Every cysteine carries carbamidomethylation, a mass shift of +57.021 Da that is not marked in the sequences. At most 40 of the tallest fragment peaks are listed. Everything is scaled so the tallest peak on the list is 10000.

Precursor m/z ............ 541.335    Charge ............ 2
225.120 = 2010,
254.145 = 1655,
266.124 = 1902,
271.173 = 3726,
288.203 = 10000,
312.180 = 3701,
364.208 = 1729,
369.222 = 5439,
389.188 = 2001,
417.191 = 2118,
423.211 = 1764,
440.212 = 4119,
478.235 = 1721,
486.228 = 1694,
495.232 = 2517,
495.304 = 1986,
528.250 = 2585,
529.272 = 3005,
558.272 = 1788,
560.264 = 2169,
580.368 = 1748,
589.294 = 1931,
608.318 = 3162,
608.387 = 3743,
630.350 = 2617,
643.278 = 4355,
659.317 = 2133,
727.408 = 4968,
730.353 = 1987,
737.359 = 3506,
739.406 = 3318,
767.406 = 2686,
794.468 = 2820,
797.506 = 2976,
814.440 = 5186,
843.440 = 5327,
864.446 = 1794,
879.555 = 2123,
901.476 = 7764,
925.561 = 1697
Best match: RQPLIWLR
Posterior probability: 99%
Modified residues: none; Monoisotopic mass: 1080.6556 Da; Intensity explained: 23%; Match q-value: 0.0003; Precursor neutral mass: 1080.655 Da; Residues whose order the peaks leave open: P3-L4, L7-R8
Fragment matches: 271.173 y2-NH3; 288.203 y2; 364.208 b3-H2O; 495.304 b4; 608.387 b5; 794.468 b6; 797.506 y6; 925.561 y7

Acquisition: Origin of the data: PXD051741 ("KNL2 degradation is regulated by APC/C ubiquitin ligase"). The sample material stems from Arabidopsis thaliana. GS-tagged KNL2 was affinity-purified on IgG magnetic beads from PSB-D cell extracts, separated by SDS-PAGE, and the gel lanes were sliced and digested in-gel with trypsin. Peptides were run on a C18 nanoLC coupled to a maXis plus UHR-QTOF with DDA and CID. Conditions of this sample: extract: IgG bead affinity purification, in-gel tryptic digest. Cleaved with trypsin. Spectra from maXis.